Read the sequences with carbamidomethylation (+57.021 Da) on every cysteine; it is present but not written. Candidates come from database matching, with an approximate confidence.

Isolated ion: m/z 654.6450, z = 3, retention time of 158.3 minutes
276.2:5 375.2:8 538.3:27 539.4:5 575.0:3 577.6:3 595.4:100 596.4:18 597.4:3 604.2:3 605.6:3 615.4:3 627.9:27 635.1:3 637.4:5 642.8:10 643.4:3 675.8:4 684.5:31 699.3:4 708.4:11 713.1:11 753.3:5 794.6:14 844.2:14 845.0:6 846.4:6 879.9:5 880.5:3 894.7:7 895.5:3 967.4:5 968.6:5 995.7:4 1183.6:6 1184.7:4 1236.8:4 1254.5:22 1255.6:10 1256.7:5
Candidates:
  GFFNDATDVTDALGYVTR, 99%
Precursor error: -1.8 ppm
Cleavages seen: 8 of 17
Precursor neutral mass: 1960.913 Da
Specificity: one end was not made by the enzyme
Fragment ions: 276.2 [y2], 375.2 [y3], 538.3 [y4], 539.4 [y4 isotope], 595.4 [y5], 596.4 [y5 isotope], 605.6 [y11++], 627.9 [b12++], 684.5 [b13++], 708.4 [y6], 713.1 [b14++], 753.3 [b7], 794.6 [b15++], 844.2 [b16++], 967.4 [b9], 995.7 [y9], 1183.6 [b11], 1184.7 [b11 isotope], 1254.5 [b12], 1255.6 [b12 isotope]

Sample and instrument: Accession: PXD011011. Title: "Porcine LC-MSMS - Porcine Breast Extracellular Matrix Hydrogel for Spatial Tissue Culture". Species: Sus scrofa domesticus. Conditions of this sample: material: decellularized breast fatty tissue extracellular matrix. The sample was digested using trypsin. Mass spectrometer: LTQ Orbitrap Elite. Expect fragment mass errors of up to 0.5 m/z.